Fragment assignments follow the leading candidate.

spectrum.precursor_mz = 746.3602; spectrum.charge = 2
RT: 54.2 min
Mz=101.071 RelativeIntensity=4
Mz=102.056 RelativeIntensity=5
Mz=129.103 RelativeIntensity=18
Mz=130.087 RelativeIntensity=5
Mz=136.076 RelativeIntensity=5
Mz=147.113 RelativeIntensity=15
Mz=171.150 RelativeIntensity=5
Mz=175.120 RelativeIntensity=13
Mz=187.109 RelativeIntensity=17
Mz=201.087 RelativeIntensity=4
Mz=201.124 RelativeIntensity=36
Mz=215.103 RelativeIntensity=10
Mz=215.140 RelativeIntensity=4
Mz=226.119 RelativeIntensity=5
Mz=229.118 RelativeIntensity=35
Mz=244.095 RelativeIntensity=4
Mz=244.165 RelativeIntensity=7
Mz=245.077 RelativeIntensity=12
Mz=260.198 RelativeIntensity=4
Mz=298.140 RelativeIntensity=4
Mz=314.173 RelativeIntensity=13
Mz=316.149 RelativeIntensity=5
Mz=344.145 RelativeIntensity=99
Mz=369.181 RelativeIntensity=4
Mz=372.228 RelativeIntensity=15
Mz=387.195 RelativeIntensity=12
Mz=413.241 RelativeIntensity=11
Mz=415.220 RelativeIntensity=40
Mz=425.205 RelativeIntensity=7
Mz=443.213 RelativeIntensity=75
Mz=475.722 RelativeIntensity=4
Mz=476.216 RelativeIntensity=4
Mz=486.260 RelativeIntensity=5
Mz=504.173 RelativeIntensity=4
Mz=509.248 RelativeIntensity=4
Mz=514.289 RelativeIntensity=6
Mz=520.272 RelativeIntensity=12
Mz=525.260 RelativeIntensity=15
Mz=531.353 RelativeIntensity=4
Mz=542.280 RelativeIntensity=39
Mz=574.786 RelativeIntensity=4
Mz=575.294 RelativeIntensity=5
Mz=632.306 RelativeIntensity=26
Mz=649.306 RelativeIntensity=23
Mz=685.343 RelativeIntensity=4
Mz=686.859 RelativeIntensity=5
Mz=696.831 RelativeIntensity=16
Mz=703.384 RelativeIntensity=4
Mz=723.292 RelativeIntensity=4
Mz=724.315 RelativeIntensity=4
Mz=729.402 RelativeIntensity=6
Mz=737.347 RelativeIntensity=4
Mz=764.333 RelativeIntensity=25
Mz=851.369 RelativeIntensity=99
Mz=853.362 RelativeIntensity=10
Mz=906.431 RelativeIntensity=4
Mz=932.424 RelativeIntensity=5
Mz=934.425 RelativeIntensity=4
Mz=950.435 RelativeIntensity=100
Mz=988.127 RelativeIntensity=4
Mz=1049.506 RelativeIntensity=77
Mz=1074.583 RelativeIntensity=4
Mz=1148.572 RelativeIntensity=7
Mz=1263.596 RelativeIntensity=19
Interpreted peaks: y1 = 147.113, y4 = 520.272, y5 = 649.306, y6 = 764.333, y7 = 851.369, y8 = 950.435, y8++ = 475.722, y9 = 1049.506, y9++ = 525.260, y10 = 1148.572, y10++ = 574.786, y11 = 1263.596, y11++ = 632.306, y12++ = 696.831, b2 = 229.118, b3 = 344.145, b4 = 443.213, b5 = 542.280, y1-H2O = 129.103, y1-NH3 = 130.087, y2-NH3 = 187.109, y8-H2O = 932.424, b4-H2O = 425.205, a2 = 201.124, a3 = 316.149, a4 = 415.220, a5 = 514.289, parent-H2O++ = 737.347, int(DV) = 215.103, int(ED) = 245.077, int(DVV) = 314.173, int(DVVV) = 413.241, imm(E) = 102.056
Peptide: VEDVVVSDEC[Carbamidomethyl]RGK
Match probability: 99%
Formula: C60H102N18O24S; Calculated mass: 1490.7035 Da; Error: +1.6 ppm; Matched intensity: 84%; Taxon: Homo sapiens; Precursor neutral mass: 1490.706 Da; Order not shown by the fragments: C10-G12

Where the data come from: Sample organism: Homo sapiens. Conditions of this sample: material: cell line; strain: OVISE. Protease used: trypsin. The experiment used HCD for fragmentation.